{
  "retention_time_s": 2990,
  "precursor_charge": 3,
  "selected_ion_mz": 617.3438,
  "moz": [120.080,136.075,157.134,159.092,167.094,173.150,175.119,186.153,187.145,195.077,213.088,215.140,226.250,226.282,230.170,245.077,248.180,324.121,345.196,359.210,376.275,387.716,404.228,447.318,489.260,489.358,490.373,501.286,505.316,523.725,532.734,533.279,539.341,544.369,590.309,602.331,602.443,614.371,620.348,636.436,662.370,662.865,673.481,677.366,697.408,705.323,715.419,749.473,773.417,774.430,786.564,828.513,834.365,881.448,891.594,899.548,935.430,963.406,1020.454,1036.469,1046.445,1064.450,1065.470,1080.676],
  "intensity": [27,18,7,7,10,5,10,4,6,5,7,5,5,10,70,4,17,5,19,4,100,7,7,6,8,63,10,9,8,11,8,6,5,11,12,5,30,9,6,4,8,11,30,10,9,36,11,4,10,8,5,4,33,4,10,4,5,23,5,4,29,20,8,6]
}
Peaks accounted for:
376.275,y1 +K[TMT6plex]
489.358,y2 +L
602.443,y3 +L
673.481,y4 +A
786.564,y5 +L
359.210,b1 +[TMT6plex]-E
533.279,b3 +SS
705.323,b5 +GD
834.365,b6 +E
963.406,b7 +E
1064.450,b8 +T
1046.445,b8-18
187.145,internal TL-28
215.140,internal TL
245.077,internal DE
230.170,tag ion
Peptide candidates:
  [TMT6plex]-ESSGDEETLALLK[TMT6plex] [confident]
Formula: C74[13C]8H138N16[15N]2O29; Error: +0.5 ppm; Share of listed intensity explained: 54%; Protein's organism: Homo sapiens; Neutral mass: 1849.010 Da; Order not shown by the fragments: G4-D5

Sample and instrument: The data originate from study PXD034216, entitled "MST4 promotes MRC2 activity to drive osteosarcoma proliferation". Source organism: Homo sapiens. Experimental condition: strain: SaOS-2; material: osteosarcoma cells; tmt mix: MST4 overexpression and empty vector control, three replicates each. The enzyme used for digestion was trypsin. The spectra come from Orbitrap Fusion, and fragmentation was by HCD.